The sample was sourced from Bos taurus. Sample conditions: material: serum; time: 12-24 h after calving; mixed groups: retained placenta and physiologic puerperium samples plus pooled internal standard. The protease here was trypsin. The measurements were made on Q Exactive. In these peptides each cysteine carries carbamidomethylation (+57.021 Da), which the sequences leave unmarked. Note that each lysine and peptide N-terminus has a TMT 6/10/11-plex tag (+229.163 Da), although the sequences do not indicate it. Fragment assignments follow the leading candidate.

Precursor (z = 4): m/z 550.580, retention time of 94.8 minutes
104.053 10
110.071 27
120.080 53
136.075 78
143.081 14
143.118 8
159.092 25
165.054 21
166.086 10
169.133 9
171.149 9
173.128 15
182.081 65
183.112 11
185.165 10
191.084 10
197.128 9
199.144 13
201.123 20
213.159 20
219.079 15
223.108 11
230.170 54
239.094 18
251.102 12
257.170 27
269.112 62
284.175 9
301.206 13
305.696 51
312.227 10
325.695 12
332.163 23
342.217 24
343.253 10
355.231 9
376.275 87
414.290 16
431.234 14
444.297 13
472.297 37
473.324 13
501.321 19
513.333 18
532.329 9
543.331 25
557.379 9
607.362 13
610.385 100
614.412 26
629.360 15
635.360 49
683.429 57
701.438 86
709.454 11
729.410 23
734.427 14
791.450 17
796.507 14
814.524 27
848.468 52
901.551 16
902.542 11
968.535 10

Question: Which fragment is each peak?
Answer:
376.275	y_1 +K
513.333	y_2 +H
257.170	y_2^2
610.385	y_3 +P
305.696	y_3^2
709.454	y_4 +V
355.231	y_4^2
343.253	b_1 +L
472.297	b_2 +E
635.360	b_3 +Y
734.427	b_4 +V
791.450	b_5 +G
848.468	b_6 +G
444.297	a_2
607.362	a_3
312.227	internal LVV
332.163	internal ISM
431.234	internal SMLV
104.053	Imm-M
110.071	Imm-H
136.075	Imm-Y
230.170	cleaved tag

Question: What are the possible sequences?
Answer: LEYVGGISMLVVVPHK (almost certain, 99%)